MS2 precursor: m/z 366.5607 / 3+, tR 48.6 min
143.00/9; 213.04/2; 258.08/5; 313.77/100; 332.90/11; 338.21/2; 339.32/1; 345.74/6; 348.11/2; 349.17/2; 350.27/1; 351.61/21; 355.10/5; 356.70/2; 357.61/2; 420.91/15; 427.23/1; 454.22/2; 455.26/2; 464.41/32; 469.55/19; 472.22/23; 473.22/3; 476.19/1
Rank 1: [+57.0215]-LSVDLRPLK
P(correct): 0.90
Other possibilities: nothing close
PTMs: carbamidomethylation on the N-terminus | Formula: C49H88N14O14 | Error: -0.2 ppm | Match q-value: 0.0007 | Protein match: Myosin-binding protein C, slow-type (Mybpc1, A0A571BEN1) | Protein positions: 413-421 | Taxon: Mus musculus | Observed mass: 1096.660 Da | Order not fixed by the main ion series: V3-D4, L5-K9
Peaks accounted for: 313.77 y5^2; 420.91 y7^2; 464.41 y8^2; 472.22 b4; 473.22 b4 isotope

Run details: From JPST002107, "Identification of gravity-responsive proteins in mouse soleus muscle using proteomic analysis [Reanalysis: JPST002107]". The analysed material came from Mus musculus. Experimental condition: strain: C57BL/6J; material: soleus muscle; treatment: hindlimb unloading. The protease here was trypsin. Acquired on LTQ Orbitrap Elite. Low-resolution MS/MS; allow 0.5 m/z on fragment masses.